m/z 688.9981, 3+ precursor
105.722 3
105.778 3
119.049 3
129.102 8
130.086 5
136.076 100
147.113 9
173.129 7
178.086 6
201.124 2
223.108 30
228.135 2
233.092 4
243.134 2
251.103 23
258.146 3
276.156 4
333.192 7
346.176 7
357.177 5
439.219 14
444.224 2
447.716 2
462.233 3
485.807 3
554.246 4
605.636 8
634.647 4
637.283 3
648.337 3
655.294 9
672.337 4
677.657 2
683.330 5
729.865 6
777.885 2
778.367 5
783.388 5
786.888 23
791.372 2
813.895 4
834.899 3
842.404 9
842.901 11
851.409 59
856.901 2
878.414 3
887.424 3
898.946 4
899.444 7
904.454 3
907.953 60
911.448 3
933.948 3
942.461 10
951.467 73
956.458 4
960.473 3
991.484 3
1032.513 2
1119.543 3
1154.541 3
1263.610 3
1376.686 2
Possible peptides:
1. YSIENYRVEQKTDYEK (fairly high)
Elemental formula: C91H137N23O32; Monoisotopic mass: 2063.9800 Da; Cleavages seen: 13 of 15; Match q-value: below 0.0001; Source protein: DNA-directed RNA polymerase subunit alpha (rpoA, F0RF18); Organism: Cellulophaga lytica
Explained peaks: {"immonium Y": 136.076, "y15 2+": 951.467, "y14 2+": 907.953, "y13 2+": 851.409, "a2": 223.108, "y12 2+": 786.888, "b2": 251.103, "y3": 439.219, "y13-NH3 2+": 842.901, "y15-H2O 2+": 942.461, "y13-H2O 2+": 842.404, "y1": 147.113, "y5": 655.294, "y14 3+": 605.636, "y1-H2O": 129.102, "b3-H2O": 346.176, "y14-NH3 2+": 899.444, "SI-CO internal": 173.129, "y11 2+": 729.865, "p-NH3 3+": 683.330, "y12-NH3 2+": 778.367, "y1-NH3": 130.086, "IEN internal": 357.177, "y6": 783.388, "y4": 554.246, "y15 3+": 634.647, "b13 2+": 813.895, "y2": 276.156, "y14-H2O 2+": 898.946, "b2-H2O": 233.092, "y7": 911.448, "y5-H2O": 637.283, "b9": 1154.541, "y10 2+": 648.337, "y2-H2O": 258.146, "y7-NH3 2+": 447.716, "SI internal": 201.124, "IE internal": 243.134, "y12-H2O 2+": 777.885}

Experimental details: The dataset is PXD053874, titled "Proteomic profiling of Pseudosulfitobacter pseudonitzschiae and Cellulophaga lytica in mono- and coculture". Species listed for the study: Cellulophaga lytica and Pseudosulfitobacter pseudonitzschiae. Experimental condition: material: cells from agar colonies; medium: RMAR agar (1.2% agar). Protein digestion was performed with trypsin. The peptide ions were fragmented by HCD; the mass spectrometer was Orbitrap Exploris 480.